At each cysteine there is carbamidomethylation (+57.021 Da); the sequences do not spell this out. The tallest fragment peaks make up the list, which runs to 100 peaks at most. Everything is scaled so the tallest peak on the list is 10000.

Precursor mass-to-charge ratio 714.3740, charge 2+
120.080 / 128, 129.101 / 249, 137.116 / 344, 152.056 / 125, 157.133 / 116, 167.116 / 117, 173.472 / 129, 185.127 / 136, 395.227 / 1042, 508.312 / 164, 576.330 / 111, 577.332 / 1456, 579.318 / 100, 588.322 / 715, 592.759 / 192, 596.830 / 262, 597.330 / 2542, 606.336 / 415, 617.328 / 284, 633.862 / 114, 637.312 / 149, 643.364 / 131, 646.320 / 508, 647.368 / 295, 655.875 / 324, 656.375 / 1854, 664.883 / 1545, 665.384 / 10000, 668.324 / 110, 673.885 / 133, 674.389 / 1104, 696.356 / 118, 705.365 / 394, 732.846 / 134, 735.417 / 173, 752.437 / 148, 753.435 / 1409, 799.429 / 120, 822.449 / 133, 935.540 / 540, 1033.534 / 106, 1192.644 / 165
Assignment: R[Label:13C(6)15N(4)]IDIS[Phospho]PSTFR[Label:13C(6)15N(4)]K[Label:13C(6)15N(2)] - 0.99
Modified residues: a heavy SILAC label on R1, phosphorylation on S5, a heavy SILAC label on R10 and a heavy SILAC label on K11
Formula: C40[13C]18H99N8[15N]10O20P
Calculated monoisotopic mass: 1426.7328 Da
Precursor mass error: +0.5 ppm
Explained intensity: 69%
Cleavages seen: 5 of 10
Source protein: Thyroid hormone receptor-associated protein 3 (THRAP3, Q9Y2W1)
Position in protein: 678-688
Residues the ladder does not order: R1-D3, S7-R10
Identified fragments: 656.38 y5, 753.44 y6, 395.23 b3, 508.31 b4, 637.31 b10^2, 137.12 y1-H2O, 735.42 y6-H2O, 822.45 y7-H3PO4, 935.54 y8-H3PO4, 577.33 b5-H3PO4, 674.39 b6-H3PO4, 588.32 b10-H3PO4^2, 665.38 p-H3PO4^2, 705.37 p-H2O^2, 120.08 imm(F)

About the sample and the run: The origin of the sample is Homo sapiens. Instrument used: Orbitrap Fusion.